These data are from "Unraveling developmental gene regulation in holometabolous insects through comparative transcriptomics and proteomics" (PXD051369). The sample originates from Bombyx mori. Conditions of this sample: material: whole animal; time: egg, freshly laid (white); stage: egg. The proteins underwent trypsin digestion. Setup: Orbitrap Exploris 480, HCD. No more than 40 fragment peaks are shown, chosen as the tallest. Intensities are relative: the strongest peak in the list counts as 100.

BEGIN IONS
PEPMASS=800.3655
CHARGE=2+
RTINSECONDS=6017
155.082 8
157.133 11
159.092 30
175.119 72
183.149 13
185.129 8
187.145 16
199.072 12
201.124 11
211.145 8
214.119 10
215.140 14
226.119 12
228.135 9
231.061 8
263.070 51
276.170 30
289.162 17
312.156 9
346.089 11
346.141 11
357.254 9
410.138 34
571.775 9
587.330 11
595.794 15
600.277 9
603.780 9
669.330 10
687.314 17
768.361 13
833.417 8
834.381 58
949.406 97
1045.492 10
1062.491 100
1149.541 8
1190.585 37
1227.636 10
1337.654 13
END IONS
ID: M[+15.9949]DFKIDFSYFDR - high, 99%
PTMs: oxidation on M1 | Elemental formula: C74H102N16O22S | Mass error: +5.6 ppm | Matched intensity: 68% | Neutral mass: 1598.716 Da
Ion assignments: 175.119 = y1, 600.277 = y4, 687.314 = y5, 834.381 = y6, 949.406 = y7, 1062.491 = y8, 1190.585 = y9, 595.794 = y9²⁺, 1337.654 = y10, 669.330 = y10²⁺, 263.070 = b2, 410.138 = b3, 199.072 = b2-CH4SO, 346.141 = b3-CH4SO, 768.361 = precursor-CH4SO²⁺, 276.170 = int. FK